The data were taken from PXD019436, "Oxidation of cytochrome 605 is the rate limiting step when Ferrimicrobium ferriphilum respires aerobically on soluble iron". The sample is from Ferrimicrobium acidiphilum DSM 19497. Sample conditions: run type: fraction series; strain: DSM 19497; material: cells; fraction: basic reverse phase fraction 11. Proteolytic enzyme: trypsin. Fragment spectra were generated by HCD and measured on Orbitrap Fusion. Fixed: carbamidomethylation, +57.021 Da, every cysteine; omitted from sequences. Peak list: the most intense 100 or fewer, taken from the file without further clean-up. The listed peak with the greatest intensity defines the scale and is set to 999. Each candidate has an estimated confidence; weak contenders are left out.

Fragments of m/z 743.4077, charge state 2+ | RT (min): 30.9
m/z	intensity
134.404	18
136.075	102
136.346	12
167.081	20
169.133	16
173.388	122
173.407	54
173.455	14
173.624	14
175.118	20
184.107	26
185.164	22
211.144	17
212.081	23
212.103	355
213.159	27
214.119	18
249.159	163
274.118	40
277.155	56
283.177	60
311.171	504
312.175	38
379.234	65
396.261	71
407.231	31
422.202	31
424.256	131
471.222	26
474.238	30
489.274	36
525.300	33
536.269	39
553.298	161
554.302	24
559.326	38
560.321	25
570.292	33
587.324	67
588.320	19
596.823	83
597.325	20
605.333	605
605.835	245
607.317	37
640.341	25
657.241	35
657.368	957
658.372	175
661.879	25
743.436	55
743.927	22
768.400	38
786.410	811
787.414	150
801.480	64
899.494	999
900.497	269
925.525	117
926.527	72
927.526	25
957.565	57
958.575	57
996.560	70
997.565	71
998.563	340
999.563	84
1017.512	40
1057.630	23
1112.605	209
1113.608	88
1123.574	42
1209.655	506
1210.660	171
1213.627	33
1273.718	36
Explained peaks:
mz,ion
175.118,y1
489.274,y5
560.321,y6
657.368,y7
786.410,y8
899.494,y9
998.563,y10
1112.605,y11
1209.655,y12
605.333,y12(2+)
661.879,y13(2+)
277.155,b2
587.324,b5
640.341,y7-NH3
768.400,y8-H2O
596.823,y12-NH3(2+)
471.222,b4-NH3
570.292,b5-NH3
249.159,a2
559.326,a5
184.107,int(PN-CO)
185.164,int(VI-CO)
211.144,int(LP)
212.103,int(PN)
213.159,int(VI)
214.119,int(NV)
311.171,int(PNV)
424.256,int(LPNV)
553.298,int(PNVIE)
136.075,immonium Y
312.175,int(PNV) M+1
554.302,int(PNVIE) M+1
597.325,y12-NH3(2+) M+1
605.835,y12(2+) M+1
658.372,y7 M+1
787.414,y8 M+1
900.497,y9 M+1
999.563,y10 M+1
1113.608,y11 M+1
1210.660,y12 M+1
Rank 1: YLPNVIEPAGGVTR
Estimated confidence: high
Monoisotopic mass: 1484.7987 Da
Mass error: +1.4 ppm
Share of listed intensity explained: 83%
Bonds covered: 10 of 13
Protein match: Glycine--tRNA ligase (glyQS, A0A0D8FUN0)
Protein positions: 295-308
Neutral mass: 1484.801 Da